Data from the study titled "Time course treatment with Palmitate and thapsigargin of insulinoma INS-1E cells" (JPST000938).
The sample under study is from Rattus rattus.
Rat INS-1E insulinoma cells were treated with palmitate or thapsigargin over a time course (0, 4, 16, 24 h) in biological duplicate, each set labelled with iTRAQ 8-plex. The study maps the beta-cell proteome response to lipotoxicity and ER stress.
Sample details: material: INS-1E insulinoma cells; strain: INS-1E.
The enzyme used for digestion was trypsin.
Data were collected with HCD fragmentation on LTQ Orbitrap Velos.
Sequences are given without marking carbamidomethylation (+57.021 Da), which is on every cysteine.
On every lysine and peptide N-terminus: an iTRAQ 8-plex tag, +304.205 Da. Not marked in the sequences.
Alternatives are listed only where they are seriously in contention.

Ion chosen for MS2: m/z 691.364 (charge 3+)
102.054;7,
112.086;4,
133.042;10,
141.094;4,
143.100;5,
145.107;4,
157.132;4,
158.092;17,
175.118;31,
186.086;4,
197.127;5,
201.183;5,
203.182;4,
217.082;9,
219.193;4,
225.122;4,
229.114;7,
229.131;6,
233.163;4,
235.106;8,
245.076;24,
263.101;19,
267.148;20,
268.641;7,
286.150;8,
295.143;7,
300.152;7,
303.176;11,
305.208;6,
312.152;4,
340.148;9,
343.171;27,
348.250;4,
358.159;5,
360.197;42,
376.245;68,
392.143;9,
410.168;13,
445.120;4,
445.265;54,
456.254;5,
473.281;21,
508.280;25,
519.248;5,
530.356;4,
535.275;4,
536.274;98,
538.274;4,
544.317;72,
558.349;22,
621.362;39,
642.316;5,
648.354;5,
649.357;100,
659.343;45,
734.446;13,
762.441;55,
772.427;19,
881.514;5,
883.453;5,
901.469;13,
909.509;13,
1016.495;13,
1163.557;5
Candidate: ACLIFFDEIDAIGGAR (99%)
Modifications: only the fixed ones; Molecular formula: C86[13C]7H146N23[15N]O27S; Theoretical neutral mass: 2071.0715 Da; Share of listed intensity explained: 85%; Cleavages seen: 14 of 15; Protein: 26S proteasome regulatory subunit 7 (Psmc2, Q63347); Observed mass: 2071.070 Da; Residues the ladder does not order: G14-A15
Fragment assignments:
mz,ion
102.054,immonium E
112.086,immonium R-NH3
133.042,immonium C(cam)
158.092,y1-NH3
175.118,y1
186.086,int(GGA)
217.082,int(DE-CO)
229.114,int(ID)
229.131,y2-NH3
235.106,int(FD-CO)
245.076,int(DE)
263.101,int(FD)
267.148,int(FF-CO)
286.150,y3-NH3
295.143,int(FF)
300.152,int(IDA)
303.176,y3
305.208,whole tag
340.148,int(DEI-H2O)
343.171,y4-NH3
348.250,a1
358.159,int(DEI)
360.197,y4
376.245,b1
392.143,int(FDE)
410.168,int(FFD)
456.254,y5-NH3
473.281,y5
508.280,a2
536.274,b2
544.317,y6
621.362,a3
642.316,y7-NH3
649.357,b3
659.343,y7
734.446,a4
762.441,b4
772.427,y8
881.514,a5
883.453,y9-H2O
901.469,y9
909.509,b5
1016.495,y10
1163.557,y11